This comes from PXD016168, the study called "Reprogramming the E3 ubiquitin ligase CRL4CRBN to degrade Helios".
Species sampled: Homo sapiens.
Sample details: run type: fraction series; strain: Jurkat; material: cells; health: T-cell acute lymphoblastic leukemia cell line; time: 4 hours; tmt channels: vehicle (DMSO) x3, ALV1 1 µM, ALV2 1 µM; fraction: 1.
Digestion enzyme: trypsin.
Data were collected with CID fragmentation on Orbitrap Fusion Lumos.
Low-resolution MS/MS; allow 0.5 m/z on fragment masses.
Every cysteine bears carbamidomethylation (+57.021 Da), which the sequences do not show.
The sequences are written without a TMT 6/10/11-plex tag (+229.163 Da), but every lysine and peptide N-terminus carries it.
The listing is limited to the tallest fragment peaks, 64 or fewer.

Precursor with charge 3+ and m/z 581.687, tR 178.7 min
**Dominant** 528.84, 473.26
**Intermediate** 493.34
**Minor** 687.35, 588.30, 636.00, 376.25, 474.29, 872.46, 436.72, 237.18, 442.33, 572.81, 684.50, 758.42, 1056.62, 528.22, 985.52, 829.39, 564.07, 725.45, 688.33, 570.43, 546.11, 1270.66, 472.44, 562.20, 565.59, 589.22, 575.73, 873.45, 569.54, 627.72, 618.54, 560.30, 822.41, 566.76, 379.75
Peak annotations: b8(2+) at 528.84 | y2 at 473.26 | b7(2+) at 493.34 | y4 at 687.35 | y3 at 588.30 | b10(2+) at 636.00 | y1 at 376.25 | y2 13C at 474.29 | b6 at 872.46 | y2(2+) at 237.18 | b2 at 442.33 | b11(2+) at 684.50 | y5 at 758.42 | b8 at 1056.62 | b7 at 985.52 | b5 at 725.45 | y4 13C at 688.33 | b10 at 1270.66 | y3 13C at 589.22 | b6 13C at 873.45
Shortlist: {"IVPGQ[Deamidated]FLAVDPK": 0.95}
Formula: C77[13C]8H137N15[15N]2O21 | Calculated monoisotopic mass: 1742.0384 Da | Species: Homo sapiens | Neutral mass: 1742.039 Da